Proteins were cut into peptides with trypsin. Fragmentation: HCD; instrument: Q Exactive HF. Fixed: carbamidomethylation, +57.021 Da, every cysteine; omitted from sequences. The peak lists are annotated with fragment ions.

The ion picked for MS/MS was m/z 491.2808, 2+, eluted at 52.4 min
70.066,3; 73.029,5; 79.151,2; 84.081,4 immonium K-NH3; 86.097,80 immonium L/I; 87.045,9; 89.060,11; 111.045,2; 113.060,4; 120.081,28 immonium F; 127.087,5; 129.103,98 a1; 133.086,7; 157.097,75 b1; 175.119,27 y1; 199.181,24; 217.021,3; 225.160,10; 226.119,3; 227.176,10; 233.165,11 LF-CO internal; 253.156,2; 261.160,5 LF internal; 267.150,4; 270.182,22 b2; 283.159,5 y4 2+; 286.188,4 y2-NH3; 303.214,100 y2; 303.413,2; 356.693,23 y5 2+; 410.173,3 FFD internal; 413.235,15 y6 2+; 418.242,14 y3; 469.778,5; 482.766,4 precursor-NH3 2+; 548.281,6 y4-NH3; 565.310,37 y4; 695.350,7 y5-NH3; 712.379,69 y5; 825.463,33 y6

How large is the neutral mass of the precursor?
Neutral mass = 2 × (m/z − 1.00728) = 980.547 Da.

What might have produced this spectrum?
(carb)-ILFFDKR [0.85] or anything else [0.15]

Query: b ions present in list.
b1 and b2.